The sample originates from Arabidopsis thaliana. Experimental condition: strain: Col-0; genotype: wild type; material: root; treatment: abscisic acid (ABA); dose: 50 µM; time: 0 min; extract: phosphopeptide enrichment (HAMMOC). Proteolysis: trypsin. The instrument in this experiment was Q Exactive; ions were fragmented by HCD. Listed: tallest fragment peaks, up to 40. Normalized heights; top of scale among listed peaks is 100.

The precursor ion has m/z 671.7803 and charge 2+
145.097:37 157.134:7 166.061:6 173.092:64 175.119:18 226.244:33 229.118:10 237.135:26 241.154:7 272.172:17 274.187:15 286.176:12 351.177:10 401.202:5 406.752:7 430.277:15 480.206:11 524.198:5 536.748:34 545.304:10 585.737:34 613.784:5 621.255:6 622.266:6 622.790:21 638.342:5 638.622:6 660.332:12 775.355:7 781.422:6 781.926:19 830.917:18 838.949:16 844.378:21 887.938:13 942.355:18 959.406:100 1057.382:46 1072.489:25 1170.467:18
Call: TAIDS[Phospho]DDDGVVR
Confidence: 0.99
PTMs: phosphorylation on S5
Error: +0.8 ppm
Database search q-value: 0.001
Cleavage: one end was not made by the enzyme
Order taken from the database: G9-V10
Peak annotations: 145.097 = a2 | 173.092 = b2 | 175.119 = y1 | 229.118 = int. ID | 274.187 = y2 | 286.176 = b3 | 401.202 = b4 | 430.277 = y4 | 480.206 = y9-H3PO4^2+ | 536.748 = y10-H3PO4^2+ | 545.304 = y5 | 585.737 = y10^2+ | 621.255 = y11^2+ | 622.790 = precursor-H3PO4^2+ | 660.332 = y6 | 775.355 = y7 | 844.378 = y8-H3PO4 | 942.355 = y8 | 959.406 = y9-H3PO4 | 1057.382 = y9 | 1072.489 = y10-H3PO4 | 1170.467 = y10